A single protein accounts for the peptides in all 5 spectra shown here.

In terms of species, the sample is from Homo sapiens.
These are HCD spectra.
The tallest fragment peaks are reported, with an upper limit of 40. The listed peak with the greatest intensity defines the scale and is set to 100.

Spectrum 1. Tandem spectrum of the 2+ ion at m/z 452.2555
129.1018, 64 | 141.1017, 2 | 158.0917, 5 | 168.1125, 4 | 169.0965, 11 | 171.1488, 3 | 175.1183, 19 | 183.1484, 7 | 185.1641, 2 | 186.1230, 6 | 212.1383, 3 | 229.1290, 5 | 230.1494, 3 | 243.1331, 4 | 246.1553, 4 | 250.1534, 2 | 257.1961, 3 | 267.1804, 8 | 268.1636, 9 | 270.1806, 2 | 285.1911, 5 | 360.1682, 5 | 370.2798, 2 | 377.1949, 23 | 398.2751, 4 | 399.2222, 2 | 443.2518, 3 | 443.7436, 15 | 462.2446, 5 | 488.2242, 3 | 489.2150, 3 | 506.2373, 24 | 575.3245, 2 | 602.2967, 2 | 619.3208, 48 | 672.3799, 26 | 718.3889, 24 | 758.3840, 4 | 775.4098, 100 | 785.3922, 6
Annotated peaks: 158.0917 = y1-NH3, 168.1125 = b2-H2O, 169.0965 = b2-NH3, 175.1183 = y1, 186.1230 = b2, 229.1290 = y2-NH3, 243.1331 = int LE, 246.1553 = y2, 257.1961 = a3, 267.1804 = b3-H2O, 268.1636 = b3-NH3, 270.1806 = int GVL, 285.1911 = b3, 360.1682 = y3-NH3, 370.2798 = a4, 377.1949 = y3, 398.2751 = b4, 399.2222 = int GVLE, 443.2518 = precursor-H2O^2, 443.7436 = precursor-NH3^2, 488.2242 = y4-H2O, 489.2150 = y4-NH3, 506.2373 = y4, 602.2967 = y5-NH3, 619.3208 = y5, 718.3889 = y6, 758.3840 = y7-NH3, 775.4098 = y7
ID: KGVLEMAR
Estimated probability: 99%

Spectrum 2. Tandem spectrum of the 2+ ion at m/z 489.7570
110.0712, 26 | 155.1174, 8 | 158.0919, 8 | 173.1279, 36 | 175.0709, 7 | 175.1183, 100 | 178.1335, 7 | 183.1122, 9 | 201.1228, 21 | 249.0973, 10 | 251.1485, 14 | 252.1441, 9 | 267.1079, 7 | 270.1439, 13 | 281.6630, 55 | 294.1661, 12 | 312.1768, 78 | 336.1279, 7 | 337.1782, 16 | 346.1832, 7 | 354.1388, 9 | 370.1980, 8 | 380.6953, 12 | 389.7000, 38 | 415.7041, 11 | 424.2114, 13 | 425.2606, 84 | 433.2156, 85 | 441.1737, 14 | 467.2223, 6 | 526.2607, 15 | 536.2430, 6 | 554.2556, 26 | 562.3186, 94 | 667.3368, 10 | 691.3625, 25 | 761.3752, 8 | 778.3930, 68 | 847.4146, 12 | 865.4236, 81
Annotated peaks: 110.0712 = imm(H), 158.0919 = y1-NH3, 173.1279 = a2, 175.0709 = int SS, 175.1183 = y1, 183.1122 = b2-H2O, 201.1228 = b2, 249.0973 = int EH-H2O, 251.1485 = int HL, 267.1079 = int EH, 270.1439 = b3-H2O, 281.6630 = y4^2, 294.1661 = y2-H2O, 312.1768 = y2, 336.1279 = int SEH-H2O, 337.1782 = y5-H2O^2, 346.1832 = y5^2, 354.1388 = int SEH, 380.6953 = y6-H2O^2, 389.7000 = y6^2, 424.2114 = y7-H2O^2, 425.2606 = y3, 433.2156 = y7^2, 441.1737 = int SSEH, 467.2223 = int SEHL, 526.2607 = a5, 536.2430 = b5-H2O, 554.2556 = b5, 562.3186 = y4, 667.3368 = b6, 691.3625 = y5, 778.3930 = y6, 847.4146 = y7-H2O, 865.4236 = y7
ID: ISSEHLHR
Estimated probability: 99%

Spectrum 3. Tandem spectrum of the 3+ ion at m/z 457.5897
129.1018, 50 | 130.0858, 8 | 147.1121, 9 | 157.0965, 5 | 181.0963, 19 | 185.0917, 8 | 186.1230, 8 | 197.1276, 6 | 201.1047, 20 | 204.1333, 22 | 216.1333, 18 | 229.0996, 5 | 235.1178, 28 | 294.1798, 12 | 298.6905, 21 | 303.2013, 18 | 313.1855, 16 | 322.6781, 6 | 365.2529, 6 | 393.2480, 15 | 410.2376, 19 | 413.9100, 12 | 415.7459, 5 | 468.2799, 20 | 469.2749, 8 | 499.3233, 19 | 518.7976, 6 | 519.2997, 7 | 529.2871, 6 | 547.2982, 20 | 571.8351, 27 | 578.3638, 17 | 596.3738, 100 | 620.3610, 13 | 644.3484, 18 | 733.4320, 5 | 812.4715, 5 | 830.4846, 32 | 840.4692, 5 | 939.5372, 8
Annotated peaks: 129.1018 = y1-H2O, 130.0858 = y1-NH3, 147.1121 = y1, 157.0965 = int VG, 185.0917 = int PS, 186.1230 = y2-H2O, 197.1276 = int PV, 201.1047 = a2, 204.1333 = y2, 216.1333 = int SK, 229.0996 = b2, 235.1178 = int PH, 294.1798 = int PPV, 298.6905 = y6^2, 303.2013 = y3, 313.1855 = int PSK, 393.2480 = int PPVV, 410.2376 = int PPSK, 413.9100 = y12^3, 415.7459 = y8^2, 499.3233 = y5, 547.2982 = int PSKPH, 571.8351 = y11^2, 596.3738 = y6, 620.3610 = y12^2, 644.3484 = int PPSKPH, 733.4320 = y7, 830.4846 = y8
ID: MPPSKPHPPVVGK
Estimated probability: 99%

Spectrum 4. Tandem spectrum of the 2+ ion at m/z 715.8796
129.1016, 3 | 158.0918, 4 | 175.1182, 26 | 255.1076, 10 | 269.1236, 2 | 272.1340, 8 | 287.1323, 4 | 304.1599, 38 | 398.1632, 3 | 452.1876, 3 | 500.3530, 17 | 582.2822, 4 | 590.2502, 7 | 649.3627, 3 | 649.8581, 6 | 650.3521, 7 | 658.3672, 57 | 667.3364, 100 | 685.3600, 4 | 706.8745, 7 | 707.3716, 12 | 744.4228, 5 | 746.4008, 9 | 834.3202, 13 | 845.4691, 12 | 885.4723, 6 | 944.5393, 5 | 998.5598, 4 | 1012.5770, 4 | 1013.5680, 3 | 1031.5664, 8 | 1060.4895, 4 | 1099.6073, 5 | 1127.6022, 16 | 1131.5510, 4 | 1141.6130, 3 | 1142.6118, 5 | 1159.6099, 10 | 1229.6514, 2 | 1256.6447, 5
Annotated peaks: 158.0918 = y1-NH3, 175.1182 = y1, 255.1076 = b2-NH3, 272.1340 = b2, 287.1323 = y2-NH3, 304.1599 = y2, 649.3627 = y11-H2O^2, 649.8581 = y11-NH3^2, 658.3672 = y11^2, 685.3600 = b6, 706.8745 = precursor-H2O^2, 707.3716 = precursor-NH3^2, 746.4008 = y6, 845.4691 = y7, 885.4723 = b8, 944.5393 = y8, 998.5598 = b9, 1031.5664 = y9, 1099.6073 = a10, 1127.6022 = b10, 1141.6130 = y10-H2O, 1256.6447 = b11
ID: DRQSVVSLLEER
Estimated probability: 99%

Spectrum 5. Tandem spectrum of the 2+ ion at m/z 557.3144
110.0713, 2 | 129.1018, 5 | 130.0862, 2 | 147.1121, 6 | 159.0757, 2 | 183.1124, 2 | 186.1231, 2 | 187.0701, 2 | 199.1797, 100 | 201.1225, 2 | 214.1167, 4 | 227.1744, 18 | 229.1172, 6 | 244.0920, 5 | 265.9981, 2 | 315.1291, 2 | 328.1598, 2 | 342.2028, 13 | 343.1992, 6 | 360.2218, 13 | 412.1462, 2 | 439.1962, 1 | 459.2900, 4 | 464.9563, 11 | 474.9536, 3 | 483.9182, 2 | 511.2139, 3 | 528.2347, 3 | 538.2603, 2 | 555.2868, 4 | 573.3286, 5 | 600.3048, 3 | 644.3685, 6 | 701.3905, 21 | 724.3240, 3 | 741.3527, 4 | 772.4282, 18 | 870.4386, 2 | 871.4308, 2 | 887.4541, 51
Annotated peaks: 129.1018 = y1-H2O, 130.0862 = y1-NH3, 147.1121 = y1, 159.0757 = int DA-CO, 186.1231 = int NV-CO, 187.0701 = int DA, 199.1797 = a2, 201.1225 = int ID-CO, 214.1167 = int NV, 227.1744 = b2, 229.1172 = int ID, 244.0920 = int DAG, 315.1291 = int DAGA, 328.1598 = int NVN, 342.2028 = b3, 343.1992 = y3-NH3, 360.2218 = y3, 459.2900 = y4, 573.3286 = y5, 644.3685 = y6, 701.3905 = y7, 772.4282 = y8, 887.4541 = y9
ID: LIDAGANVNVK
Estimated probability: 99%

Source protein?
Fibronectin type 3 and ankyrin repeat domains protein 1 (FANK1, Q8TC84).

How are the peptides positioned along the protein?
MPPSKPHPPVVGK (7-19), ISSEHLHR (109-116), LIDAGANVNVK (264-274), KGVLEMAR (312-319), DRQSVVSLLEER (322-333).

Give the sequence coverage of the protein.
Together they cover 52 out of 345 residues (15%).